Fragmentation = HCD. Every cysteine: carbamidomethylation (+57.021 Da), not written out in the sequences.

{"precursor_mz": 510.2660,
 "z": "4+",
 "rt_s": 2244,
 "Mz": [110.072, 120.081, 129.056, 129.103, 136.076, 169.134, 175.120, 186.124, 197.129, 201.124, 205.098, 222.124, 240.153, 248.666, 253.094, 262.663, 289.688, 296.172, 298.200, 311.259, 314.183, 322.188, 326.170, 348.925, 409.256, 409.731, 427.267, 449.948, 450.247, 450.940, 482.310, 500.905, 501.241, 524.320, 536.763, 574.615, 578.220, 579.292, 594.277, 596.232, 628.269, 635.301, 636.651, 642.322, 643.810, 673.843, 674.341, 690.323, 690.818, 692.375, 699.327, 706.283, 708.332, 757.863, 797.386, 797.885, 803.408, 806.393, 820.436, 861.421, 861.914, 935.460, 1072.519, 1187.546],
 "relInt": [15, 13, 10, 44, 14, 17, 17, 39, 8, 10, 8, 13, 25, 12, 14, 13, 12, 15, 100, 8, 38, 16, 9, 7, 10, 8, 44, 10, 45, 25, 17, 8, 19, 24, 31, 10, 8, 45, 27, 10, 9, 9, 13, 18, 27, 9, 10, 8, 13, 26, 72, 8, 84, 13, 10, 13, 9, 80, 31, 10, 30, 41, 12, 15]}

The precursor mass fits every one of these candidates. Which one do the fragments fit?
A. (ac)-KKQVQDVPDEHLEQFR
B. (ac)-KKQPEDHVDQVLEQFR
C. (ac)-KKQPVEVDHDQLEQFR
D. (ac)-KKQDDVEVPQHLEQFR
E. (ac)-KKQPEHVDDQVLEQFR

Candidate C.

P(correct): 0.85
Competing matches: KK(ac)QPVEVDHDQLEQFR (0.15)
Marked peaks for the leading candidate: 175.120 -> y1, 322.188 -> y2, 450.247 -> y3, 579.292 -> y4, 692.375 -> y5, 820.436 -> y6, 935.460 -> y7, 1072.519 -> y8, 536.763 -> y8++, 1187.546 -> y9, 594.277 -> y9++, 643.810 -> y10++, 708.332 -> y11++, 757.863 -> y12++, 806.393 -> y13++, 427.267 -> b3, 524.320 -> b4, 262.663 -> b4++, 673.843 -> b11++, 803.408 -> y6-NH3, 635.301 -> y10-NH3++, 699.327 -> y11-H2O++, 797.386 -> y13-H2O++, 797.885 -> y13-NH3++, 861.421 -> y14-H2O++, 861.914 -> y14-NH3++, 409.256 -> b3-H2O, 169.134 -> PV-CO internal, 197.129 -> PV internal, 253.094 -> DH internal, 326.170 -> PVE internal, 110.072 -> H immonium, 120.081 -> F immonium, 674.341 -> b11++ isotope